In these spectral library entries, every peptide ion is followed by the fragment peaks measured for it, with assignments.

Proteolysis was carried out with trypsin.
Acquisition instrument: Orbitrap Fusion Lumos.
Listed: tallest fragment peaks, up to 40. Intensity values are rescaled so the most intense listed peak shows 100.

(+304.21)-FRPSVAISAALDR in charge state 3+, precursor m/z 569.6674
175.119[61%] [y1] 226.816[48%] 226.832[15%] 273.118[12%] [y2-NH3] 304.695[10%] [b2 2+] 323.224[7%] 360.103[10%] 418.298[9%] 432.274[8%] 451.319[9%]
452.283[7%] [b1] 474.267[7%] [y4] 481.789[10%] [b6 2+] 538.332[13%] [b7 2+] 545.302[9%] [y5] 549.335[7%] 563.665[10%] [precursor-H2O 3+] 581.849[16%] [b8 2+] 591.357[15%] [b2-NH3] 595.373[8%]
617.366[37%] [b9 2+] 632.335[39%] [y6] 652.886[35%] [b10 2+] 666.409[7%] 678.379[8%] 766.937[24%] [b12 2+] 773.427[84%] 775.435[54%] [b4-NH3] 775.935[67%] 776.438[100%]
806.440[16%] 816.455[29%] [y8] 874.510[8%] [b5-NH3] 915.523[12%] [y9] 945.545[8%] [b6-NH3] 1002.554[7%] [y10] 1099.609[62%] [y11] 1371.730[11%] 1377.757[7%] 1378.757[9%]
Conf.: 99%

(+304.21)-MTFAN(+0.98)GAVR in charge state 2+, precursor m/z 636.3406
175.118[14%] [y1] 226.821[13%] 230.170[4%] 257.160[4%] [y2-NH3] 305.214[5%] [cleaved tag] 321.206[4%] 335.203[26%] 370.740[5%] 384.737[15%] 402.245[100%] [y4]
404.281[5%] 420.256[11%] 436.254[8%] [b1] 442.272[12%] 451.319[11%] 471.265[7%] 484.777[16%] 499.260[6%] 500.245[5%] [y5-NH3] 517.272[17%] [y5]
537.302[7%] [b2] 541.341[13%] 558.294[6%] 580.362[16%] 605.390[4%] 669.400[8%] 684.369[9%] [b3] 693.445[12%] 755.407[8%] [b4] 768.467[5%]
836.425[6%] [y8] 870.433[16%] [b5] 927.454[6%] [b6] 998.489[7%] [b7] 1093.509[6%] 1096.524[4%] 1097.537[4%] 1110.535[32%] 1113.544[24%] 1116.550[24%]
Conf.: 99%